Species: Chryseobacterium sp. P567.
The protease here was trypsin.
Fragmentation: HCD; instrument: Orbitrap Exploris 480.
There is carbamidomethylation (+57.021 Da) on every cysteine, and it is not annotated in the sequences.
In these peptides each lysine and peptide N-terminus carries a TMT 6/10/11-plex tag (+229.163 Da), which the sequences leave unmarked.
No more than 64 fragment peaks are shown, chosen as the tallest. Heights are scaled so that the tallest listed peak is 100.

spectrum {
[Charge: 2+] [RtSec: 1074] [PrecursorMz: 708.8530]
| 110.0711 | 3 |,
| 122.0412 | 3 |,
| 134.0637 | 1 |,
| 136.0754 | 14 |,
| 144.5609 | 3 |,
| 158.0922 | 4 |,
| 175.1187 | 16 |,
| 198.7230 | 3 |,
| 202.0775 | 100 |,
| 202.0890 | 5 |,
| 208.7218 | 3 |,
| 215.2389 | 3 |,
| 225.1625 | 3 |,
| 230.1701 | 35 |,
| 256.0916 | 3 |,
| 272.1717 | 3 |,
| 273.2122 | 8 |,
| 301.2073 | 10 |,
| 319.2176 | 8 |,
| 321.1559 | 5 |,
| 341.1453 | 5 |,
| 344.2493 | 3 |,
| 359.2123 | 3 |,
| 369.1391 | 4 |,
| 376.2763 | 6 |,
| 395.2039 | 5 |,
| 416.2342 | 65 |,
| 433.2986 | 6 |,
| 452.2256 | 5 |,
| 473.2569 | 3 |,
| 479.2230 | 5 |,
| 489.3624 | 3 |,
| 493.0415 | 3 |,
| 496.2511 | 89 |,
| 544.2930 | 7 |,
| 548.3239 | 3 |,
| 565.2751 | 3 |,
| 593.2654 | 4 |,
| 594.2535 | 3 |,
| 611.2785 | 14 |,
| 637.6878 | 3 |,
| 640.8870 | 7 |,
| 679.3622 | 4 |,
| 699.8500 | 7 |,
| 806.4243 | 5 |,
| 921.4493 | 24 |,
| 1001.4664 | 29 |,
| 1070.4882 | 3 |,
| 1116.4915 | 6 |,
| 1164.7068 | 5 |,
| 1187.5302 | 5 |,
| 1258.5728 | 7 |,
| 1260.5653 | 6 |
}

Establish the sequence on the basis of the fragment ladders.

Charge 2+ and m/z 708.8530 put the neutral mass of the precursor at 1415.691 Da.

y ions in order from the C-terminus, measured from water plus a proton (19.018):
y1 175.1187: +156.1009 = R
y3 395.2039: +220.0852 = a mass that would fit G + Y
y4 496.2511: +101.0472 = T
y5 611.2785: +115.0274 = maybe D
y? 1001.4664: +390.1879 = an open gap
y? 1116.4915: +115.0251 = maybe D
From the last y ion to the whole peptide (MH+): 300.21 = A with the terminal +229.16

b series read N-terminus first; origin at a proton (1.007):
b1 301.2073: +300.2000 = A with the terminal +229.16
b2 416.2342: +115.0269 = maybe D
b3 473.2569: +57.0227 = G
b4 544.2930: +71.0361 = A
b6 806.4243: +262.1313 = a mass that would fit V + Y
b7 921.4493: +115.0250 = maybe D

The steps fix A[115.0269]GA[262.1313][115.0250]T[220.0852]R, where a mass stands for residues that they leave open.

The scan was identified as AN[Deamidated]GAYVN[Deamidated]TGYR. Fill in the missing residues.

115.0269: N[Deamidated], 115.027 by calculation
262.1313: YV, 262.132 by calculation
115.0250: N[Deamidated], 115.027 by calculation
220.0852: GY, 220.085 by calculation
Peptide mass: 1415.688 Da (calculated).

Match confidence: 99%
Fragment ions: Imm-Y (136.0754), y1-NH3 (158.0922), y1 (175.1187), cleaved tag (230.1701), a1 (273.2122), b1 (301.2073), y2-NH3 (321.1559), y3 (395.2039), b2 (416.2342), b3 (473.2569), y4-NH3 (479.2230), y4 (496.2511), b4 (544.2930), y5-H2O (593.2654), y5-NH3 (594.2535), y5 (611.2785), precursor-H2O++ (699.8500), b6 (806.4243), b7 (921.4493), y9 (1001.4664), y10 (1116.4915)